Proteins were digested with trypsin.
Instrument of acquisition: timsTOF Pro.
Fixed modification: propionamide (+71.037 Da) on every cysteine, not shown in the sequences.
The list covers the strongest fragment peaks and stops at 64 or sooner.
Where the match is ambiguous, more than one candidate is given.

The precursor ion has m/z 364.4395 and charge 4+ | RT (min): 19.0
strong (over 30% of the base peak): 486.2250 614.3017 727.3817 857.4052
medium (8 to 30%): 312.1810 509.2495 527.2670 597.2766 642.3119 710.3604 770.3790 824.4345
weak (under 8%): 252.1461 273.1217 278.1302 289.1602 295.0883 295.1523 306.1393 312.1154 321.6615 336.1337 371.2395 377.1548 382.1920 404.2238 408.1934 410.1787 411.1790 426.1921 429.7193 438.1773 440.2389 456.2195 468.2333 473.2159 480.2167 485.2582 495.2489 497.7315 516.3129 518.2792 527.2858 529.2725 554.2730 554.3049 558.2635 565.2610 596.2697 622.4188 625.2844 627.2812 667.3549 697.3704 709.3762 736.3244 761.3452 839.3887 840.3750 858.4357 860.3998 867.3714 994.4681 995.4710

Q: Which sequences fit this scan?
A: LAYIHSQGVCHR
Match confidence: 0.99

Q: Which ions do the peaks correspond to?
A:
y7 857.4052
y3 486.2250
y5 642.3119
y6 770.3790
y2 312.1810
y9++ 554.2730
internal SQG 273.1217
internal VCH 411.1790
y5-NH3 625.2844
internal HSQG 410.1787
y5++ 321.6615
y7-H2O 839.3887
y7-NH3 840.3750
y2-NH3 295.1523
b9++ 485.2582
b6-H2O 667.3549
y8 994.4681
y8++ 497.7315

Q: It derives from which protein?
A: Glycogen synthase kinase-3 alpha (GSK3A, P49840), residues 232 to 243.

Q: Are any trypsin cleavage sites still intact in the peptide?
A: No missed sites.

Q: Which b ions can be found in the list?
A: b9.